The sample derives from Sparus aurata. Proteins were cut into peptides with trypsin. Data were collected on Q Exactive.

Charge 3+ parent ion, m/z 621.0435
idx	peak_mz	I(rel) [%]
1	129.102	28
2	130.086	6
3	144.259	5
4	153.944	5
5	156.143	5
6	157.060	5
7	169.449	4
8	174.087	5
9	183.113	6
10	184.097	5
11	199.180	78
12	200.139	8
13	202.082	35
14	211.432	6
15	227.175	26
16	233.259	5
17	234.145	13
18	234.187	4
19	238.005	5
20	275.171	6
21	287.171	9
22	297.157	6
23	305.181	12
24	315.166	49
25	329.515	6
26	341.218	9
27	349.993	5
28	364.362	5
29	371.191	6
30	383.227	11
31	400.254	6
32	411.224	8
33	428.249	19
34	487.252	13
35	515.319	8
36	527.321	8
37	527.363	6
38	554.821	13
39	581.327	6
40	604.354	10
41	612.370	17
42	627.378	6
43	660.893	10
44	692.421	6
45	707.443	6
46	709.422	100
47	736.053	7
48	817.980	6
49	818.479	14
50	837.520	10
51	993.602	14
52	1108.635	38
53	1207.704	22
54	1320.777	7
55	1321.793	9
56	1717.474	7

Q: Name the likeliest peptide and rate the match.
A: LLSNLLVN[Deamidated]GVKPPPLASK
Match confidence: 99%

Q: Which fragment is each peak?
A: y1-H2O at 129.102 | y1-NH3 at 130.086 | SN-CO internal at 174.087 | a2 at 199.180 | SN internal at 202.082 | b2 at 227.175 | y2 at 234.145 | y3-H2O at 287.171 | LSN-H2O internal at 297.157 | y3 at 305.181 | LSN internal at 315.166 | NLL internal at 341.218 | VN[Deamidated]GV internal at 371.191 | y4-H2O at 400.254 | b4-NH3 at 411.224 | b4 at 428.249 | y5 at 515.319 | y11++ at 554.821 | y12++ at 604.354 | y6 at 612.370 | y13++ at 660.893 | y7 at 709.422 | y16++ at 817.980 | y8 at 837.520 | y10 at 993.602 | y11 at 1108.635 | y12 at 1207.704 | y13 at 1320.777

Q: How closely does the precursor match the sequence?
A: Theoretical m/z 621.0434; mass error +0.1 ppm.

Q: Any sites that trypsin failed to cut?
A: Zero.